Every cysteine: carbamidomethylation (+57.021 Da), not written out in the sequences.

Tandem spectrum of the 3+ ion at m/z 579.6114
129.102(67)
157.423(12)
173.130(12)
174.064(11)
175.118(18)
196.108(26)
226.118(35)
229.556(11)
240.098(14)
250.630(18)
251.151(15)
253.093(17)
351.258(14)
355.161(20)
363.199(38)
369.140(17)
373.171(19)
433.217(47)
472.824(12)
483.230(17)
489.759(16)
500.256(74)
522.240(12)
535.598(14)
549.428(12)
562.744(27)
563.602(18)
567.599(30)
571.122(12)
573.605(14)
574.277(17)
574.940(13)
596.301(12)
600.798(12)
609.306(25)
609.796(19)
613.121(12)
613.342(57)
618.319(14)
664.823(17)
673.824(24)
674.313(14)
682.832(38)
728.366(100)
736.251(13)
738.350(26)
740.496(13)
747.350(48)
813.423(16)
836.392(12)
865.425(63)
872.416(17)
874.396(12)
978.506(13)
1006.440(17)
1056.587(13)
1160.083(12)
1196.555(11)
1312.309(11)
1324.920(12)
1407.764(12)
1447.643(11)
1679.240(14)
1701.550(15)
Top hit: [Formyl]-SKEEQELHDIHSTR
Chance of being right: 85%
Modifications: formylation on the N-terminus; Chemical formula: C71H113N23O28; Theoretical neutral mass: 1735.8125 Da; Precursor mass error: -0.1 ppm; Share of listed intensity explained: 57%; Backbone bonds with an ion: 9 of 13; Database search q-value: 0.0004; Protein's organism: Mus musculus; Precursor neutral mass: 1735.812 Da; Order not shown by the fragments: S1-K2, E4-E6, S12-T13
Interpreted peaks: y1 175.118 | y3 363.199 | y4 500.256 | y4++ 250.630 | y5 613.342 | y6 728.366 | y7 865.425 | y7++ 433.217 | y8 978.506 | y8++ 489.759 | y11++ 682.832 | y12++ 747.350 | b3 373.171 | b9++ 562.744 | y4-NH3 483.230 | y10-H2O++ 609.306 | y10-NH3++ 609.796 | y11-H2O++ 673.824 | y11-NH3++ 674.313 | y12-H2O++ 738.350 | b2-H2O 226.118 | b3-H2O 355.161 | parent-H2O+++ 573.605 | int. LH 251.151 | int. HD 253.093

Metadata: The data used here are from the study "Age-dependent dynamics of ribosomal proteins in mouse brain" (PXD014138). Sample from Mus musculus. The protein sample was treated with trypsin for digestion. Analysis was carried out on Orbitrap Fusion.